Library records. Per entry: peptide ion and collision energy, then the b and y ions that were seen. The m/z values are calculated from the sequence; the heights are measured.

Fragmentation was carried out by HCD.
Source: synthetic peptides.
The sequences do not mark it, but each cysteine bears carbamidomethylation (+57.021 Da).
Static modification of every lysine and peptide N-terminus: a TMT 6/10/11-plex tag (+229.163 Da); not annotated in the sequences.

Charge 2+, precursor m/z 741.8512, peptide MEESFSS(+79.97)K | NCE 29
```
361.211,0.51 (b1+)
376.276,1.00 (y1+)
490.253,0.55 (b2+)
543.274,0.05 (y2+)
619.296,0.58 (b3+)
630.306,0.06 (y3+)
706.328,0.31 (b4+)
777.375,0.06 (y4+)
853.396,0.32 (b5+)
864.407,0.07 (y5+)
940.428,0.19 (b6+)
```

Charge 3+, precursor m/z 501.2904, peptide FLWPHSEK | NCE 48
```
365.208,0.01 (y4++)
376.276,0.16 (y1+)
377.239,1.00 (b1+)
490.323,0.73 (b2+)
505.318,0.09 (y2+)
592.350,0.23 (y3+)
676.402,0.13 (b3+)
729.409,0.04 (y4+)
```

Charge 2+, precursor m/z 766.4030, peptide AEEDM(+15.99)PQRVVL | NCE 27
```
231.170,0.02 (y2+)
301.207,0.08 (b1+)
430.250,0.10 (b2+)
486.340,0.03 (y4+)
559.292,0.08 (b3+)
601.787,0.15 (b8++)
651.321,0.16 (b9++)
674.319,1.00 (b4+)
700.856,0.50 (b10++)
711.451,0.10 (y6+)
821.355,0.12 (b5+)
858.487,0.43 (y7+)
973.514,0.03 (y8+)
1046.466,0.01 (b7+)
1102.556,0.02 (y9+)
1231.599,0.02 (y10+)
```